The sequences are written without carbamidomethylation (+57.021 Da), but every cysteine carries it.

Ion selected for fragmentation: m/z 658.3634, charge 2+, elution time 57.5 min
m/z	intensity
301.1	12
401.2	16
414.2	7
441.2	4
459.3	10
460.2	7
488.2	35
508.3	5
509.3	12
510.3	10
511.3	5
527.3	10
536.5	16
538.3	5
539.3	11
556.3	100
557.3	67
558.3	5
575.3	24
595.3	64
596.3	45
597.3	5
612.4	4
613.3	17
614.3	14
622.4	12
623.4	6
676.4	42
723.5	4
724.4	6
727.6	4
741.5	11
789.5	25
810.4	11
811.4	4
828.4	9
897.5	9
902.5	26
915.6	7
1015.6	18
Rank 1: NSVILITSSPER
Estimated confidence: 99%
Close rivals: none
PTMs: none; Chemical formula: C56H98N16O20; Share of listed intensity explained: 43%; Cleavages seen: 7 of 11; Organism: Mesomycoplasma hyopneumoniae
Marked peaks:
301.1	12	b3
401.2	16	y3
414.2	7	b4
441.2	4	?
459.3	10	?
460.2	7	?
488.2	35	y4
508.3	5	y9++
509.3	12	b5-H2O
510.3	10	?
511.3	5	?
527.3	10	b5
536.5	16	?
538.3	5	?
539.3	11	?
556.3	100	?
557.3	67	?
558.3	5	?
575.3	24	y5
595.3	64	?
596.3	45	?
597.3	5	?
612.4	4	a6
613.3	17	?
614.3	14	?
622.4	12	b6-H2O
623.4	6	?
676.4	42	y6
723.5	4	b7-H2O
724.4	6	b7-NH3
727.6	4	?
741.5	11	b7
789.5	25	y7
810.4	11	b8-H2O
811.4	4	?
828.4	9	b8
897.5	9	b9-H2O
902.5	26	y8
915.6	7	b9
1015.6	18	y9

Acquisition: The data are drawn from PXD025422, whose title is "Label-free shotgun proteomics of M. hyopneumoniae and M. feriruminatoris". The study covers Mesomycoplasma hyopneumoniae 232 and Mycoplasma feriruminatoris. Conditions of this sample: strain: 232; material: cells; medium: Hayflick medium without glucose with 0.5% sodium pyruvate; time: 48 h growth. The protease here was trypsin. Tandem mass spectra were obtained on LTQ Orbitrap Velos by means of CID fragmentation. Fragment masses are of low resolution, good to about 0.5 m/z.